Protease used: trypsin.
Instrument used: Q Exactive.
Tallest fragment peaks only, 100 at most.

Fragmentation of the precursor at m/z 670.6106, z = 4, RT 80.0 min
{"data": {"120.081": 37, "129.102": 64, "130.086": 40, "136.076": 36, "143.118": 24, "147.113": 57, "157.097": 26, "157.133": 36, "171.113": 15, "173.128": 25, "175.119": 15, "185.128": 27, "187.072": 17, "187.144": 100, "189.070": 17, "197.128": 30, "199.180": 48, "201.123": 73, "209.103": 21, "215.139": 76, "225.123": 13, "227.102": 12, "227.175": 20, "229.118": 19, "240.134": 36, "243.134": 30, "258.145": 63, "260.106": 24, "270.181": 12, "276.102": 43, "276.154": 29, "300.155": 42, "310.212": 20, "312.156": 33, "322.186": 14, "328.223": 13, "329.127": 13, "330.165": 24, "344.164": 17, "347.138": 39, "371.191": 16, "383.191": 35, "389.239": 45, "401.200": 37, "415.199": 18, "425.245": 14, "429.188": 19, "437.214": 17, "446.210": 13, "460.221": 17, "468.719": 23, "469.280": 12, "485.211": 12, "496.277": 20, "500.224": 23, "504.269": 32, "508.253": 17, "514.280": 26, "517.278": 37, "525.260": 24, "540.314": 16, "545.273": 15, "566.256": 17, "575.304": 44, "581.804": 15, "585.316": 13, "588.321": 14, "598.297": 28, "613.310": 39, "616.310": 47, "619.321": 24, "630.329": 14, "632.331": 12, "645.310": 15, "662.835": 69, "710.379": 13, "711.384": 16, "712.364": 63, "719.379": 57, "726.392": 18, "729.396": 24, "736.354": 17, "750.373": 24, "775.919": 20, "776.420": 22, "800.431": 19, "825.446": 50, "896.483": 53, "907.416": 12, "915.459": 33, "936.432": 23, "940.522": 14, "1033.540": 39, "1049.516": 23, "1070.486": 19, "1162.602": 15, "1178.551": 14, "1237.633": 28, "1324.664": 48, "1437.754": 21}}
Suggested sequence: VGLSGMAIADITLLSGFHALHADLEK [0.99]
Mods: none
Molecular formula: C120H195N31O36S
Calculated mass: 2678.4102 Da
Precursor mass error: +1.2 ppm
Intensity explained: 76%
Cleavages seen: 20 of 25
Neutral mass: 2678.413 Da
Order not shown by the fragments: V1-G2, S4-M6, I11-T12, G16-F17
Annotation:
| m/z | ion |
|---|---|
| 120.08 | Imm-F |
| 129.10 | a2 |
| 130.09 | y1-NH3 |
| 143.12 | internal GL-CO |
| 147.11 | y1 |
| 157.10 | b2 |
| 157.13 | internal AI-CO |
| 171.11 | internal GL |
| 173.13 | internal LS-CO |
| 185.13 | internal AI |
| 187.07 | internal AD |
| 187.14 | internal IT-CO |
| 189.07 | internal GM |
| 197.13 | internal IT-H2O |
| 199.18 | internal LL-CO |
| 201.12 | internal LS |
| 209.10 | internal HA |
| 215.14 | internal IT |
| 225.12 | internal LE-H2O |
| 227.18 | internal LL |
| 229.12 | internal DI |
| 243.13 | internal LE |
| 258.15 | y2-H2O |
| 260.11 | internal GMA |
| 270.18 | b3 |
| 276.10 | internal SGM |
| 276.15 | y2 |
| 300.16 | internal IAD |
| 310.21 | internal ITL-H2O |
| 312.16 | internal DIT-H2O |
| 322.19 | internal HAL |
| 328.22 | internal ITL |
| 330.17 | internal DIT |
| 347.14 | internal SGMA |
| 371.19 | internal AIAD |
| 389.24 | y3 |
| 401.20 | internal ADIT |
| 429.19 | internal SGFH |
| 437.21 | internal LHAD |
| 504.27 | y4 |
| 517.28 | y9 2+ |
| 545.27 | b6 |
| 575.30 | y5 |
| 581.80 | y10-H2O 2+ |
| 588.32 | a7 |
| 598.30 | b7-H2O |
| 616.31 | b7 |
| 619.32 | y11 2+ |
| 662.84 | y12 2+ |
| 710.38 | y13-H2O 2+ |
| 711.38 | b8-H2O |
| 712.36 | y6 |
| 719.38 | y13 2+ |
| 729.40 | b8 |
| 775.92 | y14 2+ |
| 776.42 | y14 2+ isotope |
| 800.43 | b9 |
| 825.45 | y7 |
| 896.48 | y8 |
| 915.46 | b10 |
| 1033.54 | y9 |
| 1162.60 | y10-H2O |
| 1237.63 | y11 |
| 1324.66 | y12 |
| 1437.75 | y13 |